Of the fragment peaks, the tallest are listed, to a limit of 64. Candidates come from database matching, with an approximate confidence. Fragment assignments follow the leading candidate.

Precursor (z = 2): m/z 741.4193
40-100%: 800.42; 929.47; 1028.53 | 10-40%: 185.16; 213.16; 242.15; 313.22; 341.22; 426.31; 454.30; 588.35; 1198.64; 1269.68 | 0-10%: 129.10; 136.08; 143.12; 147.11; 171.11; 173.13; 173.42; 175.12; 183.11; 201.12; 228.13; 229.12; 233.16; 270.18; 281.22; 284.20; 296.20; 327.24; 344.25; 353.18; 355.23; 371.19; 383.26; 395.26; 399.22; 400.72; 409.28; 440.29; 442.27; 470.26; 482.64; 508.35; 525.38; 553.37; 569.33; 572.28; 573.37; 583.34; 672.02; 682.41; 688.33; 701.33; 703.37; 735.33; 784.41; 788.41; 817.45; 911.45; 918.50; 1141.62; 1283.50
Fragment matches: 143.12 [internal VA-CO] | 171.11 [internal VA] | 173.13 [internal TV-CO] | 175.12 [y_1] | 183.11 [internal TV-H2O] | 185.16 [a_2] | 201.12 [internal TV] | 213.16 [b_2] | 228.13 [internal VAG] | 229.12 [internal VE] | 242.15 [internal AGL] | 270.18 [internal GLV] | 284.20 [b_3] | 313.22 [a_4] | 341.22 [b_4] | 399.22 [internal GLVE] | 400.72 [y_8++] | 426.31 [a_5] | 454.30 [b_5] | 525.38 [a_6] | 553.37 [b_6] | 588.35 [y_6] | 682.41 [b_7] | 703.37 [y_7] | 800.42 [y_8] | 911.45 [y_9-H2O] | 929.47 [y_9] | 1028.53 [y_10] | 1141.62 [y_11] | 1198.64 [y_12] | 1269.68 [y_13]
ID: IVAGLVEPDGGTVVR (very strong)
Calculated monoisotopic mass: 1480.8249 Da | Error: -0.6 ppm | Intensity explained: 80% | Bond coverage: 9 of 14 | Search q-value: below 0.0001 | Species: [Clostridium] asparagiforme

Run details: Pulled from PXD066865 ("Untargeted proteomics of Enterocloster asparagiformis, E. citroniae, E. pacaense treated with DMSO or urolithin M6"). Sample conditions: material: cell lysate; treatment: vehicle (DMSO); time: 4 h. Digestion of the proteins employed trypsin. Measured on Orbitrap Fusion.